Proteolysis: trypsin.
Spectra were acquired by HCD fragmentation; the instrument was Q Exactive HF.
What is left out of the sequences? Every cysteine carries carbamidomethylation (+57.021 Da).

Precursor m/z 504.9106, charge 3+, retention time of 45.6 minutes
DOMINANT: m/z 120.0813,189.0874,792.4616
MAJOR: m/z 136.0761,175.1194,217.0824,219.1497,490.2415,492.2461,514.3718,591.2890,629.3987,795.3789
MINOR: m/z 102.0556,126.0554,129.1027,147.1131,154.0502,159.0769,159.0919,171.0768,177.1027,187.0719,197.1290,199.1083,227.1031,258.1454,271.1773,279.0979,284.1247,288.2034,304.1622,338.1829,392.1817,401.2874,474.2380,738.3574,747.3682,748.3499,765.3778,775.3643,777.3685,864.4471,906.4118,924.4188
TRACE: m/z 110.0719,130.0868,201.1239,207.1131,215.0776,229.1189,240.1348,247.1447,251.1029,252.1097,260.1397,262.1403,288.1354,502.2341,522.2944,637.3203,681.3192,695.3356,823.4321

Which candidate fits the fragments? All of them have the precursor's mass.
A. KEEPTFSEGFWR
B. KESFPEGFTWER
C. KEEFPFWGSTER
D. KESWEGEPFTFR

B = KESFPEGFTWER. b and y ions that find a matching peak: 2 for A, 10 for B, 5 for C and 2 for D.

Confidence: 0.99
Explained peaks:
* 102.06 = imm. E
* 120.08 = imm. F
* 159.09 = imm. W
* 175.12 = y1
* 240.13 = b2-18
* 258.15 = b2
* 284.12 = internal PEG
* 304.16 = y2
* 474.24 = b4-18
* 490.24 = y3
* 492.25 = b4
* 502.23 = y8-18^2
* 591.29 = y4
* 738.36 = y5
* 747.37 = a7
* 775.36 = b7
* 777.37 = y6-18
* 795.38 = y6
* 906.41 = y7-18
* 924.42 = y7